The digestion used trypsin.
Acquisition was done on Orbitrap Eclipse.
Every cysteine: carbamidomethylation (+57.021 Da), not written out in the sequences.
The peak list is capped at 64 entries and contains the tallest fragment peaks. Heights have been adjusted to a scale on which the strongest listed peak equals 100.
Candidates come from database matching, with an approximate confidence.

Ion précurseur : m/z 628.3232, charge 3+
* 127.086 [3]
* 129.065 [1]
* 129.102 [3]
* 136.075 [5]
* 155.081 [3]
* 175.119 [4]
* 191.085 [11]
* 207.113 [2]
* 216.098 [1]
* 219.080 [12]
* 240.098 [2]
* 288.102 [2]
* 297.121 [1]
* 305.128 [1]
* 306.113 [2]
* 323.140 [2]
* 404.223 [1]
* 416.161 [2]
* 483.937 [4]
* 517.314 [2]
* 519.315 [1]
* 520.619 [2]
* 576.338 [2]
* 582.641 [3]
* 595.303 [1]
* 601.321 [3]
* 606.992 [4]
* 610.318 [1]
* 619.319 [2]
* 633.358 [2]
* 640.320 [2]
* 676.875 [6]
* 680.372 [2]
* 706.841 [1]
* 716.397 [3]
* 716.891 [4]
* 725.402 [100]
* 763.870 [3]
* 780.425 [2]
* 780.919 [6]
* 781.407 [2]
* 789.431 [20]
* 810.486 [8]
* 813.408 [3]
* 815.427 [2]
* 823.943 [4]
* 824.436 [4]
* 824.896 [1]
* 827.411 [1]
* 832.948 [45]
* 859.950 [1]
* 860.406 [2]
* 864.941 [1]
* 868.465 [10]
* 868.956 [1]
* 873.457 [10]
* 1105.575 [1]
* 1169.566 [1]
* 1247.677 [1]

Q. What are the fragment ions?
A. 175.119 (y1 +R), 810.486 (y7), 519.315 (y9++ +AR), 576.338 (y10++ +N), 633.358 (y11++ +N), 676.875 (y12++ +S), 725.402 (y13++ +P), 789.431 (y14++ +Q), 832.948 (y15++ +S), 868.465 (y16++ +A), 219.080 (b2 +M[Oxidation]A), 306.113 (b3 +S), 716.397 (y13-H2O++), 716.891 (y13-NH3++), 780.425 (y14-H2O++), 780.919 (y14-NH3++), 823.943 (y15-H2O++), 824.436 (y15-NH3++), 859.950 (y16-NH3++), 155.081 (b2-CH4SO), 288.102 (b3-H2O), 416.161 (b4-H2O), 191.085 (a2), 606.992 (parent-CH4SO+++), 216.098 (internal SQ), 640.320 (internal PSNNAR)

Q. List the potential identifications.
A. M[Oxidation]ASQPSNNARPPTVQIR
Probability correct: 0.99

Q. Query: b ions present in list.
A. b2 and b3.

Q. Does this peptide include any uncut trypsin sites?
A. No site was missed.

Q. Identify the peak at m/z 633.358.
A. At m/z 633.358: y11++, corresponding to the last 11 residues (NNARPPTVQIR), charge 2+.

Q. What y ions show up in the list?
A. y1, y7, y9, y10, y11, y12, y13, y14, y15 and y16.